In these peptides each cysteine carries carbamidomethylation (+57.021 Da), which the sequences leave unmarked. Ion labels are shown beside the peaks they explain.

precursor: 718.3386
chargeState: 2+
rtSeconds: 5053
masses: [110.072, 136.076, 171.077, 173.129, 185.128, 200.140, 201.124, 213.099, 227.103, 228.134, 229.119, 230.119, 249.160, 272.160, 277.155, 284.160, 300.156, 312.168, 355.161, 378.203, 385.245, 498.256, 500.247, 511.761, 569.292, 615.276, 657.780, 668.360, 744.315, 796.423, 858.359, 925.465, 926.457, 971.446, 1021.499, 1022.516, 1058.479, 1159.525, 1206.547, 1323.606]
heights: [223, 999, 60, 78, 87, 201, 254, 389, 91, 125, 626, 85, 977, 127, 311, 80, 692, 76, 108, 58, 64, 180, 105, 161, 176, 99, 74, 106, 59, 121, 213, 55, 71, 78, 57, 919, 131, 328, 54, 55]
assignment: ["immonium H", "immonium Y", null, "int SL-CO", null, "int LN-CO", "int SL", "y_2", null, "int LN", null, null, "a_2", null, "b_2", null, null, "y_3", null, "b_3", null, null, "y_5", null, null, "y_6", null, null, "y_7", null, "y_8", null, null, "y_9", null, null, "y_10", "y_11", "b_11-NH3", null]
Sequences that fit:
1) YITSLNEDSTVHG, probability 99%
Monoisotopic mass: 1434.6627 Da
Matched intensity: 54%
Cleavages seen: 9 of 12
Protein's organism: Homo sapiens
Residues the ladder does not order: Y1-I2, S9-T10, H12-G13

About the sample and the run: organism=Homo sapiens. Sample conditions: material: cultured cells; method: SILAC triplex (light, medium, heavy), Q Exactive HCD DDA; mixed cell types: embryonic stem cells, embryonic stem cell-derived MSC, bone marrow-derived MSC; extract: chromatin-bound protein fraction; fraction: 1. Fragmentation was carried out by HCD.